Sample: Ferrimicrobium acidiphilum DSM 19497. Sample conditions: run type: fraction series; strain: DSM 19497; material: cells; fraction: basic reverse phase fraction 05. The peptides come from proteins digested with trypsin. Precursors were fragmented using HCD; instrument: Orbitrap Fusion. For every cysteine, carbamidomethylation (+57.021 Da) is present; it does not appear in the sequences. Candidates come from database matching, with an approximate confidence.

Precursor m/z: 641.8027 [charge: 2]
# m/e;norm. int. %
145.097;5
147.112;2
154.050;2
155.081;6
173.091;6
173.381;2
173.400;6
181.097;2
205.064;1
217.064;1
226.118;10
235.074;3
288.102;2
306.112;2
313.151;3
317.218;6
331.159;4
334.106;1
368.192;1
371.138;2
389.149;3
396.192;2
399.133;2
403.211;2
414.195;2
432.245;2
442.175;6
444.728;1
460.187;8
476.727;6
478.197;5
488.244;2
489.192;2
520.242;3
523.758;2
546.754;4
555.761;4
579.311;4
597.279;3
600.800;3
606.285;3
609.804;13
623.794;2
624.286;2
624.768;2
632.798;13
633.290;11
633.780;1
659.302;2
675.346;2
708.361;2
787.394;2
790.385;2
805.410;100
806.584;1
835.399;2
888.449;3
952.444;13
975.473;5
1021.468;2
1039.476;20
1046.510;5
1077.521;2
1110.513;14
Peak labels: a(2) at 145.097, y(1) at 147.112, b(2)-H2O at 155.081, b(2) at 173.091, SM[+15.9949]-H2O internal at 217.064, b(3)-H2O at 226.118, SM[+15.9949] internal at 235.074, ASM[+15.9949]-H2O internal at 288.102, ASM[+15.9949] internal at 306.112, b(4)-H2O at 313.151, y(3) at 317.218, b(4) at 331.159, y(7)++ at 403.211, b(5)-CH4SO at 414.195, y(4) at 432.245, y(8)-CH4SO++ at 444.728, b(5)-H2O at 460.187, y(8)++ at 476.727, b(5) at 478.197, y(9)-CH4SO++ at 488.244, y(9)++ at 520.242, y(10)-CH4SO++ at 523.758, y(10)-H2O++ at 546.754, y(10)++ at 555.761, y(5) at 579.311, y(11)-H2O++ at 597.279, y(11)++ at 606.285, p-CH4SO++ at 609.804, p-H2O++ at 632.798, p-NH3++ at 633.290, PEFDGL internal at 659.302, y(6) at 708.361, y(7)-H2O at 787.394, y(7) at 805.410, y(8)-CH4SO at 888.449, y(8) at 952.444, y(9)-CH4SO at 975.473, y(9)-H2O at 1021.468, y(9) at 1039.476, y(10)-CH4SO at 1046.510, y(10) at 1110.513
Assignment: ATASM[+15.9949]PEFDGLK
Probability: 99%
Chemical formula: C55H87N13O20S
Intensity explained: 85%
Bond coverage: 10 of 11
Species: Ferrimicrobium acidiphilum
Neutral mass: 1281.591 Da
Termini: one end was not made by the enzyme